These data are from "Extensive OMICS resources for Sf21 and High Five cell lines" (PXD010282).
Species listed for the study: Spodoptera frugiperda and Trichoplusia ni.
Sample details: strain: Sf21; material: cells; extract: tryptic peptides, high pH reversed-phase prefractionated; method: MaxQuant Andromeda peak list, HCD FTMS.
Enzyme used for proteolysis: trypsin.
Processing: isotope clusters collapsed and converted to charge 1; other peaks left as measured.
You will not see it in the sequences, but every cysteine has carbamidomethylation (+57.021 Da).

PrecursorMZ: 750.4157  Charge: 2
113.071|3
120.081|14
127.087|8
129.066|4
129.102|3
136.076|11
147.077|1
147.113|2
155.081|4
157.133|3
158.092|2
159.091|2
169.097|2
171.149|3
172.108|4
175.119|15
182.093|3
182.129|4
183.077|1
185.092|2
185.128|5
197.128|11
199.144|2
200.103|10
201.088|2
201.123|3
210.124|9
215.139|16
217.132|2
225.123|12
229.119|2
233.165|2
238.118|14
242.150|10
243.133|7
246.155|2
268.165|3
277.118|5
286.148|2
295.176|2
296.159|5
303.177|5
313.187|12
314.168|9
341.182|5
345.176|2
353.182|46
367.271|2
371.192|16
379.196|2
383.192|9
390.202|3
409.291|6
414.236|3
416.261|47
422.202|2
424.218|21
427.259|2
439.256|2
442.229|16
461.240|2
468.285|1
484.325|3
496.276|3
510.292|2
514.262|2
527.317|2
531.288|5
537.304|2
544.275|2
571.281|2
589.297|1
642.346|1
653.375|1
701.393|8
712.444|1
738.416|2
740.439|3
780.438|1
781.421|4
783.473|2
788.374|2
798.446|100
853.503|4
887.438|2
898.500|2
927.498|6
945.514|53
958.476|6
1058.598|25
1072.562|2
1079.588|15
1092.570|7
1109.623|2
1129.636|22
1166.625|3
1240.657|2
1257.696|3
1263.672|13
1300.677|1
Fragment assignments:
- y8, 798.45
- y9, 945.51
- y4, 416.26
- b3-H2O, 353.18
- y10, 1058.60
- y11, 1129.64
- b4-H2O, 424.22
- b4, 442.23
- a2, 215.14
- b3, 371.19
- y1, 175.12
- imm F, 120.08
- internal LQA, 313.19
- b2-H2O, 225.12
- internal QA, 200.10
- internal LQ, 242.15
- internal PGID, 383.19
- y7, 701.39
- internal PG-CO, 127.09
- b2, 243.13
- y9-H2O, 927.50
- y3, 303.18
- y5, 531.29
- internal AL, 185.13
- b7-H2O, 781.42
- internal QA-CO, 172.11
- internal PG, 155.08
- internal GA, 129.07
- a4, 414.24
- internal PGI, 268.17
- y12, 1257.70
- internal PGIDI, 496.28
- internal AL-CO, 157.13
- internal ID-CO, 201.12
- y1-NH3, 158.09
- internal ID, 229.12
- y3-NH3, 286.15
- b5-H2O, 537.30
- y2, 246.16
- y12-NH3, 1240.66
- y5-NH3, 514.26
- y8-H2O, 780.44
Plausible peptides: {"ELQALFPGIDIGAR": 0.99}
Theoretical neutral mass: 1498.8144 Da
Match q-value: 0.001
Precursor neutral mass: 1498.817 Da